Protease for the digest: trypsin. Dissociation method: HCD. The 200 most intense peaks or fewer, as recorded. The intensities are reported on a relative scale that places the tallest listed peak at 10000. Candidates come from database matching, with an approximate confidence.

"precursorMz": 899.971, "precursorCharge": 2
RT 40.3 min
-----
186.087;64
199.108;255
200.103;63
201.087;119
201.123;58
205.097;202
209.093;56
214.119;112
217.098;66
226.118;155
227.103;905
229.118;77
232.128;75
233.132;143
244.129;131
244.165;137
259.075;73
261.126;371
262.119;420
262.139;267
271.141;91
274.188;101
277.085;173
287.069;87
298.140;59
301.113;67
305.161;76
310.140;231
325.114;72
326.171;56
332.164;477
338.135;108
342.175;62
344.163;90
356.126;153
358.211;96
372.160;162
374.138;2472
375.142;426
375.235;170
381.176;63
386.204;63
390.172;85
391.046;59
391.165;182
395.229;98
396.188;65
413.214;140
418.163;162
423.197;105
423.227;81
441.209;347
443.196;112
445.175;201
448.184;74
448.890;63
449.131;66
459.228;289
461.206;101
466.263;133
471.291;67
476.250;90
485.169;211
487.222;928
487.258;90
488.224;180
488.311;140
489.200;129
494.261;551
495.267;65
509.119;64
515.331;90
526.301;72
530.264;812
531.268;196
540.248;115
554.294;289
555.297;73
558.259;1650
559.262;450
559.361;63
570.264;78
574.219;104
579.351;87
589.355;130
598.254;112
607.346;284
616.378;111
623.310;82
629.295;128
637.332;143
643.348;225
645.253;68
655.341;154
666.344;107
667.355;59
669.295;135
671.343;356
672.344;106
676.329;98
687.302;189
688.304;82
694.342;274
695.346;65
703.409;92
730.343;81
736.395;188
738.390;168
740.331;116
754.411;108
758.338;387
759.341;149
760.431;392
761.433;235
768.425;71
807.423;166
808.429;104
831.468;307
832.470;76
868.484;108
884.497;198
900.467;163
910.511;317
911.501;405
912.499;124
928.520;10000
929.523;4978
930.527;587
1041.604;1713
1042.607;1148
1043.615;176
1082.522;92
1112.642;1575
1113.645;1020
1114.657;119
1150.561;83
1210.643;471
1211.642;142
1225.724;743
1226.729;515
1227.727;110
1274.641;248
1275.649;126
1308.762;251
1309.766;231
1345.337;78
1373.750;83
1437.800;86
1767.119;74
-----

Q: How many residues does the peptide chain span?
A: 18 residues.

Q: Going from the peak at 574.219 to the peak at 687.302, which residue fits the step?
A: The gap is 113.083, which matches leucine or isoleucine (L/I), residue mass 113.084.

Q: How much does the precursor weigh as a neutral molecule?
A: Neutral mass = 2 × (m/z − 1.00728) = 1797.927 Da.

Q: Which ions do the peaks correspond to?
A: 274.188 is y2, 375.235 is y3, 559.361 is y5, 616.378 is y6, 703.409 is y7, 760.431 is y8, 831.468 is y9, 928.520 is y10, 1041.604 is y11, 1112.642 is y12, 1225.724 is y13, 201.087 is b2, 298.140 is b3, 574.219 is b5, 687.302 is b6, 758.338 is b7, 358.211 is y3-NH3, 471.291 is y4-NH3, 910.511 is y10-H2O, 911.501 is y10-NH3, 1308.762 is y14-CH4SO, 1437.800 is y15-CH4SO, 669.295 is b6-H2O, 694.342 is b7-CH4SO, 740.331 is b7-H2O, 807.423 is b8-CH4SO, 730.343 is a7, 199.108 is int(EP-CO), 201.123 is int(TV), 209.093 is int(EP-H2O), 226.118 is int(PAG), 227.103 is int(EP), 233.132 is int(M(ox)L-CO), 259.075 is int(EM(ox)-H2O), 261.126 is int(M(ox)L), 277.085 is int(EM(ox)), 332.164 is int(M(ox)LA), 356.126 is int(PEM(ox)-H2O), 372.160 is int(EM(ox)L-H2O), 374.138 is int(PEM(ox)), 390.172 is int(EM(ox)L), 441.209 is int(PAGSGA), 461.206 is int(EM(ox)LA), 487.222 is int(PEM(ox)L), 558.259 is int(PEM(ox)LA), 671.343 is int(PEM(ox)LAI), 375.142 is int(PEM(ox)) 13C, 488.224 is int(PEM(ox)L) 13C, 559.262 is int(PEM(ox)LA) 13C, 672.344 is int(PEM(ox)LAI) 13C, 688.304 is b6 13C, 695.346 is b7-CH4SO 13C, 759.341 is b7 13C, 761.433 is y8 13C, 808.429 is b8-CH4SO 13C, 832.470 is y9 13C, 912.499 is y10-NH3 13C, 929.523 is y10 13C, 930.527 is y10 13C2, 1042.607 is y11 13C, 1043.615 is y11 13C2, 1113.645 is y12 13C, 1114.657 is y12 13C2, 1226.729 is y13 13C, 1227.727 is y13 13C2, 1309.766 is y14-CH4SO 13C

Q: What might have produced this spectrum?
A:
* AEPEM(ox)LAIPAGSGAITVR, probability 90%
* AEP(ox)EMLAIPAGSGAITVR, probability 5%
The doubt is over which residue is modified.